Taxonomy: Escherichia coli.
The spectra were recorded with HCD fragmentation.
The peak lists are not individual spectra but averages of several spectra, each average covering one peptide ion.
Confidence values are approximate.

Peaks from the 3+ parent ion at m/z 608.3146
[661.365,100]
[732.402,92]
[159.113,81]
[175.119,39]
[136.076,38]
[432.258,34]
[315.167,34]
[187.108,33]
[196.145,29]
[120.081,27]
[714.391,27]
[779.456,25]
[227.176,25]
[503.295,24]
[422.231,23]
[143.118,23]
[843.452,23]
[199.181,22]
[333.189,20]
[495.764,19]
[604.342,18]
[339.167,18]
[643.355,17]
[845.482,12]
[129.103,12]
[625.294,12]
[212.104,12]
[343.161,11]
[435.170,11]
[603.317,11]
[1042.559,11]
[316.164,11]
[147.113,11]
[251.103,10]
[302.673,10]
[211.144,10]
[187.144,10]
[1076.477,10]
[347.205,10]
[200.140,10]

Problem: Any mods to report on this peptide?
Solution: No, there is none to report.

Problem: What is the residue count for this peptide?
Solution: Residues: 19.

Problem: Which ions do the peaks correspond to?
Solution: imm(Y) 136.076; a2+ 159.113; y1+ 175.119; b2+ 187.108; y6++ 302.673; b3+ 315.167; y3-NH3+ 316.164; y3+ 333.189; int(QVD) 343.161; y4+ 432.258; y5+ 503.295; y6+ 604.342; y7-H2O+ 643.355; y7+ 661.365; y8-H2O+ 714.391; y8+ 732.402; y9+ 845.482; y12-H2O+ 1042.559

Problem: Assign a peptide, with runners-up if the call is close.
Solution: SVQVDYAGGTIAGTAVASR, probability 99%

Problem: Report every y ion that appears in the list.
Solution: y1, y3, y4, y5, y6, y7, y8 and y9.

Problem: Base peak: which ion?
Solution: The ion at m/z 661.365 is y7+, corresponding to the last 7 residues (GTAVASR), charge 1+.